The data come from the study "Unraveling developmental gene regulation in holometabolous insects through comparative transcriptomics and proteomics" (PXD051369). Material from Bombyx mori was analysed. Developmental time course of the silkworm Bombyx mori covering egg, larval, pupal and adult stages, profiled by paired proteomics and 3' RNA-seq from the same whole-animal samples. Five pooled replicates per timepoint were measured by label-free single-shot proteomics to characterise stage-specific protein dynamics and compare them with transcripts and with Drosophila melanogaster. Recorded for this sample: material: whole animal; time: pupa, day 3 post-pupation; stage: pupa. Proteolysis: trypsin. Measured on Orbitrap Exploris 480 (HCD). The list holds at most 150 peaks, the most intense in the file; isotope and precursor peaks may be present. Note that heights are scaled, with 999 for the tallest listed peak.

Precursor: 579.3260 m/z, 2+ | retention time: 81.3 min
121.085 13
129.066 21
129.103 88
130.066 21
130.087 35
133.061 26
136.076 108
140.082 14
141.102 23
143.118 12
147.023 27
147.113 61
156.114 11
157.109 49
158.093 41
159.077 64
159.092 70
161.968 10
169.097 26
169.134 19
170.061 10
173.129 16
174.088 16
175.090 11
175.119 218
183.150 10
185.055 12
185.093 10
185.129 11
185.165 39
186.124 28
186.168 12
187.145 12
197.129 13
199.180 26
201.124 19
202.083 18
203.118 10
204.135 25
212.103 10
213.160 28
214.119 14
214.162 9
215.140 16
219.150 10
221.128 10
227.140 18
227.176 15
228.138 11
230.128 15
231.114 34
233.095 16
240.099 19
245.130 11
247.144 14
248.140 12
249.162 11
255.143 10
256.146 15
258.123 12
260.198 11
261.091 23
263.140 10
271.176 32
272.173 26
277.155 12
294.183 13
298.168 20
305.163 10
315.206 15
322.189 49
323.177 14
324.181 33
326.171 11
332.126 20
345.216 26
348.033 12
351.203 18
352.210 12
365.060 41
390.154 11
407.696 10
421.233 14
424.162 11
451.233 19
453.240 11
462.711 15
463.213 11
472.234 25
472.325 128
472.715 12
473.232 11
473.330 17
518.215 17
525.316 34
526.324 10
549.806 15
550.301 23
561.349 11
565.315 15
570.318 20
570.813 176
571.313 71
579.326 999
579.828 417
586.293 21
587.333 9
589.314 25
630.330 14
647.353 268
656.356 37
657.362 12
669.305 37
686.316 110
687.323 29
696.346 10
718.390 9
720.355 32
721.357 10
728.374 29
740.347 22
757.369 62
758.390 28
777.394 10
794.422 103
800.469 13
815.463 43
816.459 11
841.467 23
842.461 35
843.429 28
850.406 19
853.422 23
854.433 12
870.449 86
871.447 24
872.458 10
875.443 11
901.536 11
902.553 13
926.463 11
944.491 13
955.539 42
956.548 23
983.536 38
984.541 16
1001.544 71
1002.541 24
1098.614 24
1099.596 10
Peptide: RWEVDALLR (0.99)
PTMs: none | Elemental formula: C52H84N16O14 | Calculated monoisotopic mass: 1156.6353 Da | Precursor error: +1.9 ppm | Share of listed intensity explained: 53% | Neutral mass: 1156.637 Da
Labelled peaks: 157.109 -> y1-H2O | 158.093 -> y1-NH3 | 159.092 -> Imm-W | 175.119 -> y1 | 271.176 -> y2-NH3 | 294.183 -> y5++ | 472.234 -> b3 | 472.325 -> y4 | 473.330 -> y4 isotope | 570.318 -> parent-H2O++ | 570.813 -> parent-NH3++ | 571.313 -> parent-NH3++ isotope | 579.326 -> parent++ | 579.828 -> parent++ isotope | 669.305 -> b5-NH3 | 686.316 -> b5 | 687.323 -> b5 isotope | 740.347 -> b6-NH3 | 757.369 -> b6 | 815.463 -> y7 | 853.422 -> b7-NH3 | 870.449 -> b7 | 871.447 -> b7 isotope | 872.458 -> b7 2nd isotope | 955.539 -> a8 | 956.548 -> a8 isotope | 983.536 -> b8 | 984.541 -> b8 isotope | 1001.544 -> y8 | 1002.541 -> y8 isotope